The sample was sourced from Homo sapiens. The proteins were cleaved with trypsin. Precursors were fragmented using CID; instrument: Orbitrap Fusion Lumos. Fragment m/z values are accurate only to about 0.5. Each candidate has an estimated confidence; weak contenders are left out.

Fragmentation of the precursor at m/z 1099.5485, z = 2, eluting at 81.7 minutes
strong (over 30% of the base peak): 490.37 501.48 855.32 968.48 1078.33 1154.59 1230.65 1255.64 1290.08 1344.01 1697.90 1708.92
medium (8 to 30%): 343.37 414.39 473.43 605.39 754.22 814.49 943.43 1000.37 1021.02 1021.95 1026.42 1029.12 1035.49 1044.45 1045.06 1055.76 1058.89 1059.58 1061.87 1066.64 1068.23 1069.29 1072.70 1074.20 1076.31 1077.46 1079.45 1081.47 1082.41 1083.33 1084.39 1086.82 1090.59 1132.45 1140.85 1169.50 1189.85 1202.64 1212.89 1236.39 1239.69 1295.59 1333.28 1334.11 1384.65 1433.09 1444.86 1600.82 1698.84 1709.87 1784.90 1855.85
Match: (+229.16)-LASPSEETWITC(+45.99)DNK(+229.16) (secure)
Modified residues: a TMT 6/10/11-plex tag on the N-terminus, methylthio (MMTS) blocking on C12 and a TMT 6/10/11-plex tag on K15 | Formula: C89[13C]8H154N20[15N]2O31S2 | Error: +1.1 ppm | Explained intensity: 59% | From protein: Scavenger receptor cysteine-rich type 1 protein M130 (CD163, Q86VB7) | Order taken from the database: S5-E6, N14-K15
Peaks accounted for: {"490.37": "y2", "605.39": "y3", "754.22": "y4", "855.32": "y5", "968.48": "y6", "1154.59": "y7", "1255.64": "y8", "1384.65": "y9", "1600.82": "y11", "1697.90": "y12", "1784.90": "y13", "1855.85": "y14", "343.37": "b1", "414.39": "b2", "501.48": "b3", "814.49": "b6", "943.43": "b7", "1044.45": "b8", "1230.65": "b9", "1344.01": "b10", "1444.86": "b11", "1708.92": "b13", "1202.64": "a9", "473.43": "a3 or y2-NH3", "1090.59": "parent-H2O^2", "1698.84": "y12 13C", "1709.87": "b13 13C"}